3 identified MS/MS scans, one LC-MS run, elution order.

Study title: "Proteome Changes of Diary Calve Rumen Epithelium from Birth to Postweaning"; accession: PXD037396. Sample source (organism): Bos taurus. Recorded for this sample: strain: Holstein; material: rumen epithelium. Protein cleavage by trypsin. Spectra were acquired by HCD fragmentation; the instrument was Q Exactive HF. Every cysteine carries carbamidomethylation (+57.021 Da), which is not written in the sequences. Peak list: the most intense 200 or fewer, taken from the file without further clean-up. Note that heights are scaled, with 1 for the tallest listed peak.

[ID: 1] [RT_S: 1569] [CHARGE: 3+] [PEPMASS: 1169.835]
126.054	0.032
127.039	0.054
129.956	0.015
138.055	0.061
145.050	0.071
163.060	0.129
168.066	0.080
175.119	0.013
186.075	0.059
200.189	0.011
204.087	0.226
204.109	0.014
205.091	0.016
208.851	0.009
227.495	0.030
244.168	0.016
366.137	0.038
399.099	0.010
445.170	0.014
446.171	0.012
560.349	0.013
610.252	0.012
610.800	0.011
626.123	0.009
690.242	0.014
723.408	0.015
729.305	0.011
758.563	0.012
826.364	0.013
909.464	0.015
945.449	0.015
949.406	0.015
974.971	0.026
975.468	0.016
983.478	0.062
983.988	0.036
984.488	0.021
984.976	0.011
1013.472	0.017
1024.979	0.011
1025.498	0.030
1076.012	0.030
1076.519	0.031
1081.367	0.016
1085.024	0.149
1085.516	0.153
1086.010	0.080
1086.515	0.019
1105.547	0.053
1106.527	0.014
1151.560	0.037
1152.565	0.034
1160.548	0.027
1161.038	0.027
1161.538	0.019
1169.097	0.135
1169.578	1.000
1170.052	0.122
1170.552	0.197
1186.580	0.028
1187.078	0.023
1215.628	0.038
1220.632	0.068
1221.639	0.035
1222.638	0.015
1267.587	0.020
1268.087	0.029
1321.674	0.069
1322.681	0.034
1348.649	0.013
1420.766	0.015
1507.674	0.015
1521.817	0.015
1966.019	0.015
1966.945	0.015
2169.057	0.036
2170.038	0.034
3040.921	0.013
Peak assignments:
y2 244.17
y5 560.35
y6 723.41
y10 1220.63
y11 1321.67
y12 1420.77
y13 1521.82
b4 445.17
b13 1507.67
y9-H2O 1105.55
b7-NH3 729.31
b8-NH3 826.36
oxonium HexNAc fragment 138.06
oxonium HexNAc-2H2O 168.07
oxonium HexNAc-H2O 186.08
oxonium HexNAc 204.09
oxonium HexHexNAc 366.14
Y0^2 983.48
Y1^2 1085.02
Y2^2 1186.58
Y3^2 1267.59
Y1 2169.06
oxonium HexNAc iso1 205.09
Y0^2 iso1 983.99
Y0^2 iso2 984.49
Y2^2 iso1 1187.08
y10 iso1 1221.64
y10 iso2 1222.64
Y3^2 iso1 1268.09
y11 iso1 1322.68
Candidate sequences: {"SQN[+1540.5285]DTVTPDVWYTSKPK picked at isotope +1": "90%"}
Organism: Bos taurus
Measured neutral mass: 3506.483 Da (M+1 peak)

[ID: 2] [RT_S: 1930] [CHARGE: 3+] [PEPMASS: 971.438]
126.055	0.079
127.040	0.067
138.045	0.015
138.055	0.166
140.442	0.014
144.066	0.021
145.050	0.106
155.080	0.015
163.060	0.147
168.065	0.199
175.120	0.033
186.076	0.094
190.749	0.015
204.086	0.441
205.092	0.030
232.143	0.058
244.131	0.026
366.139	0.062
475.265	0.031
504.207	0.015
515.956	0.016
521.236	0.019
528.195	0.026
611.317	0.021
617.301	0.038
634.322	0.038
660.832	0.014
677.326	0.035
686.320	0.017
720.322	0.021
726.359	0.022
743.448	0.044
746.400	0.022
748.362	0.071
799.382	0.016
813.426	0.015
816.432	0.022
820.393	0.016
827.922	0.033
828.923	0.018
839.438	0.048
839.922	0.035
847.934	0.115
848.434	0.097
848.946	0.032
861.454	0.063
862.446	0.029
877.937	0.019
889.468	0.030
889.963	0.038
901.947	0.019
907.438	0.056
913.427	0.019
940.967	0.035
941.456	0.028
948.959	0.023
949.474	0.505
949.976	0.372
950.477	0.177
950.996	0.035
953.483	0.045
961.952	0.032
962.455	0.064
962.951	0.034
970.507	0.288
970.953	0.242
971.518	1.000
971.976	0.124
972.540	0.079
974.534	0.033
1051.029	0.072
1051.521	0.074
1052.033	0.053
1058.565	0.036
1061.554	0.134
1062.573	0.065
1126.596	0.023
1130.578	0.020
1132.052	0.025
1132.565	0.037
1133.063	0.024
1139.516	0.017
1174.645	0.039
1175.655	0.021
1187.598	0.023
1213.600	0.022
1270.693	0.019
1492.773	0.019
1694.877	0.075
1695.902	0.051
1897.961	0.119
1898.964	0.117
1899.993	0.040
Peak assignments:
y1 175.12
y2 232.14
y4 475.27
y6 677.33
y7 748.36
y8 861.45
y9 974.53
y10 1061.55
y11 1174.65
b3 244.13
b5 521.24
b6 634.32
y12-H2O 1270.69
b5-NH3 504.21
b6-NH3 617.30
b8-H2O 816.43
oxonium HexNAc fragment 138.06
oxonium HexNAc fragment 144.07
oxonium HexNAc-2H2O 168.07
oxonium HexNAc-H2O 186.08
oxonium HexNAc 204.09
oxonium HexHexNAc 366.14
oxonium Hex2HexNAc 528.20
Y0^2 847.93
Y1^2 949.47
Y2^2 1051.03
Y3^2 1132.05
Y0 1694.88
Y1 1897.96
oxonium HexNAc iso1 205.09
Y0^2 iso1 848.43
Y1^2 iso1 949.98
Y1^2 iso2 950.48
y11 iso1 1175.66
Y1 iso1 1898.96
Candidate sequences: {"SGVYN[+1216.4229]ISIIASDKDGR picked at isotope +1": "90%"}
Organism: Bos taurus
Measured neutral mass: 2911.292 Da (M+1 peak)

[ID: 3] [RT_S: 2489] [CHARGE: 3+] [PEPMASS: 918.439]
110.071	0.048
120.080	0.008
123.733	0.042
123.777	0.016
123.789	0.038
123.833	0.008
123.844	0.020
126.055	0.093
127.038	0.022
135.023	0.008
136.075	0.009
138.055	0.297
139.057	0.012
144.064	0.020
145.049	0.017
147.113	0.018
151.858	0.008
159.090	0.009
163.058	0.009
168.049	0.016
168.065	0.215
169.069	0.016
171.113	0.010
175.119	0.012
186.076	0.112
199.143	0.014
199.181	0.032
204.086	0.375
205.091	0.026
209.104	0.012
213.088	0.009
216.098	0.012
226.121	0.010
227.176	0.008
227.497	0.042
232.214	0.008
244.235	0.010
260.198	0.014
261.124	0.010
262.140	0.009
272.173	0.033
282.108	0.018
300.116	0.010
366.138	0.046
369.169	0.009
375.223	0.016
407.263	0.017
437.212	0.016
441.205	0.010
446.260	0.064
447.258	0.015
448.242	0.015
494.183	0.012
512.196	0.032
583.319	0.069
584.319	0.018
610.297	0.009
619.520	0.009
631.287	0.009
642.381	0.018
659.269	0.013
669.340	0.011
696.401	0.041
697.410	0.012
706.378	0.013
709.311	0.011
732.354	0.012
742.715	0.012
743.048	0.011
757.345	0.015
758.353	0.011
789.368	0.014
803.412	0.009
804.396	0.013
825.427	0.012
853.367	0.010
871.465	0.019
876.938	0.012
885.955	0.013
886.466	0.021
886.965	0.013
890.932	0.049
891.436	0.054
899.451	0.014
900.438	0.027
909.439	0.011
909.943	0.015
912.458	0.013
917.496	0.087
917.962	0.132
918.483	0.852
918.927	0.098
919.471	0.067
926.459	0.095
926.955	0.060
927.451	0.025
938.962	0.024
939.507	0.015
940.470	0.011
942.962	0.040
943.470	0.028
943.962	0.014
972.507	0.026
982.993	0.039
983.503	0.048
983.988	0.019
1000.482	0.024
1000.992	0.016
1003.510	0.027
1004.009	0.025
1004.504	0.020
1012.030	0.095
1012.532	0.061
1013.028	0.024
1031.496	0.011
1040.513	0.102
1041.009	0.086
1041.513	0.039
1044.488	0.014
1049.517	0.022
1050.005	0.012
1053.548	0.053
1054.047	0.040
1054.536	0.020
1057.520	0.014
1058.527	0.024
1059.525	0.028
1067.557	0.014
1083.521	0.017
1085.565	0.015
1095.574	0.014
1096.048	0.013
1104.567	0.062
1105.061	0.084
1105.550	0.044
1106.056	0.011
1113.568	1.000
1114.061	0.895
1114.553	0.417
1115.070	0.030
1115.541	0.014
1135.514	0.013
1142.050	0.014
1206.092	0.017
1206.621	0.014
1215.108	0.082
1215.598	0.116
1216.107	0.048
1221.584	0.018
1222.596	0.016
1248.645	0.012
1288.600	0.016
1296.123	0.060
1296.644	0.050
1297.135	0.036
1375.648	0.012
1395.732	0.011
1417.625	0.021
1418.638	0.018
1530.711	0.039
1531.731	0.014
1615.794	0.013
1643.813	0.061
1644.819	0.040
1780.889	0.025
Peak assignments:
y1 147.11
y3 375.22
y4 446.26
y5 583.32
y6 696.40
y9 1067.56
b16^2 938.96
a2 199.18
oxonium HexNAc fragment 138.06
oxonium HexNAc fragment 144.06
oxonium HexNAc-2H2O 168.07
oxonium HexNAc-H2O 186.08
oxonium HexNAc 204.09
oxonium HexHexNAc 366.14
Y1^3 742.72
Y0^2 1012.03
Y1^2 1113.57
Y2^2 1215.11
Y3^2 1296.12
int(HA) 209.10
int(IL) 227.18
int(HALD) 437.21
Imm-H 110.07
oxonium HexNAc fragment iso1 139.06
oxonium HexNAc-2H2O iso1 169.07
oxonium HexNAc iso1 205.09
y5 iso1 584.32
y6 iso1 697.41
Y1^3 iso1 743.05
Y0^2 iso1 1012.53
Y0^2 iso2 1013.03
Y1^2 iso1 1114.06
Y1^2 iso2 1114.55
Candidate sequences: {"LIDNNRTEEEILHALDK with an N-glycan of about 730 Da, composition not settled": "90%"}
Measured neutral mass: 2752.295 Da